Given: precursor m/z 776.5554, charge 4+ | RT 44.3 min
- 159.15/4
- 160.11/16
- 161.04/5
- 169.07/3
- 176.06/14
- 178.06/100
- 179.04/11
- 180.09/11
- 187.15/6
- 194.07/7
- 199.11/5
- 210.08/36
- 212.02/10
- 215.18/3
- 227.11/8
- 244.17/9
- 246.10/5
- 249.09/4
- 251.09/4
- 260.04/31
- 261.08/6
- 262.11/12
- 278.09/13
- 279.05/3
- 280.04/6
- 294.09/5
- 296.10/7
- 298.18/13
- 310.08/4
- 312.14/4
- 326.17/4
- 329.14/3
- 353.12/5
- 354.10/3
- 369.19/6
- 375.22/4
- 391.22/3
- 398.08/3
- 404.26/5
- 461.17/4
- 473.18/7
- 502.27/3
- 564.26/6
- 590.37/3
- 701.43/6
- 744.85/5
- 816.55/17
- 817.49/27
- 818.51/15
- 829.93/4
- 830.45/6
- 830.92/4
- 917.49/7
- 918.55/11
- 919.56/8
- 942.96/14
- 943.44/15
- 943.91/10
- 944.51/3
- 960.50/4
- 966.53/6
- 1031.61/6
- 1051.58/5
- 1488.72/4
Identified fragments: 159.15 = Imm-W | 187.15 = a2+ | 215.18 = b2+ | 227.11 = y2-NH3+ | 244.17 = y2+ | 404.26 = y3+ | 564.26 = y4+ | 701.43 = y5+ | 744.85 = y11++ | 829.93 = y13++ | 942.96 = y15++ | 966.53 = y7+ | 1051.58 = b9+
ID: LTSGEWGC[Carbamidomethyl]C[Carbamidomethyl]PAPEAVC[Carbamidomethyl]C[Carbamidomethyl]SDHQHC[Carbamidomethyl]C[Carbamidomethyl]PK - 90%
Modified residues: carbamidomethylation on C8, carbamidomethylation on C9, carbamidomethylation on C16, carbamidomethylation on C17, carbamidomethylation on C23 and carbamidomethylation on C24 | Formula: C124H187N39O43S6 | Precursor mass error: -1.4 ppm | Intensity explained: 13% | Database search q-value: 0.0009 | Observed mass: 3102.192 Da | Stretches of unproven order: L1-T2, S3-C9, P10-A11, P12-E13, A14-V15, C16-D19, H20-Q21, P25-K26

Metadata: Digestion was done with trypsin. Fragmentation by HCD. Fragments were measured at unit resolution, so match them within 0.5 m/z.